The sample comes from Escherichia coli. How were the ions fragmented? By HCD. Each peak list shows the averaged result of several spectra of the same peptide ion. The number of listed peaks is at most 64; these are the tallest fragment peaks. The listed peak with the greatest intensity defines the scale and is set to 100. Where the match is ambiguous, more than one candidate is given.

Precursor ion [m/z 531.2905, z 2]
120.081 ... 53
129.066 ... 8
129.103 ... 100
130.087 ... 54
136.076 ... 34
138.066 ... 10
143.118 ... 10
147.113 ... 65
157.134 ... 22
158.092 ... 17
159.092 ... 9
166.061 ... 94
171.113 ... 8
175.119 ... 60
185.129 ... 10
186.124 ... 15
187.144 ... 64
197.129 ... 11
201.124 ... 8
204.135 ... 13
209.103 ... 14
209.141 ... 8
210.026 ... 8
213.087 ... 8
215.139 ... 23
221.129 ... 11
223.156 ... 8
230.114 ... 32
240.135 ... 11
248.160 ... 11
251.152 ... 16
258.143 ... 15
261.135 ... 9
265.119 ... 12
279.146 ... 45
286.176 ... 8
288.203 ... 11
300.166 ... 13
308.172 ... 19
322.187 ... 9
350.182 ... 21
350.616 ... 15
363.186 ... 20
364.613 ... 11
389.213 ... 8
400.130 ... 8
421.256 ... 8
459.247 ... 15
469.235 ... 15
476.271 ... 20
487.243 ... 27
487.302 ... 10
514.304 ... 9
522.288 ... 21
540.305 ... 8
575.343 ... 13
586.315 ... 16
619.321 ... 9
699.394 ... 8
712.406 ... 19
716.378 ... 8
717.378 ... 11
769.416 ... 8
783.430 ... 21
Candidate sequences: {"[Formyl]-HLAHVLSEK": "firm"}
Modified residues: formylation on the N-terminus
Monoisotopic mass: 1060.5665 Da
Matched intensity: 56%
Cleavages seen: 7 of 8
Protein: Protein YciN (yciN, P0AB61)
Taxon: Escherichia coli
Explained peaks:
129.103,y1-H2O
166.061,b1
147.113,y1
130.087,y1-NH3
279.146,b2
487.243,b4
157.134,internal-LA-CO
522.288,prec-H2O++
783.430,y7
350.182,b3
476.271,y4
363.186,y3
712.406,y6
308.172,internal-AHV
586.315,b5
251.152,a2
258.143,y2-H2O
459.247,y4-NH3
469.235,b4-H2O
209.103,internal-AH
575.343,y5
185.129,internal-LA
138.066,a1
322.187,a3
261.135,b2-H2O
421.256,internal-LAHV
699.394,b6
201.124,internal-LS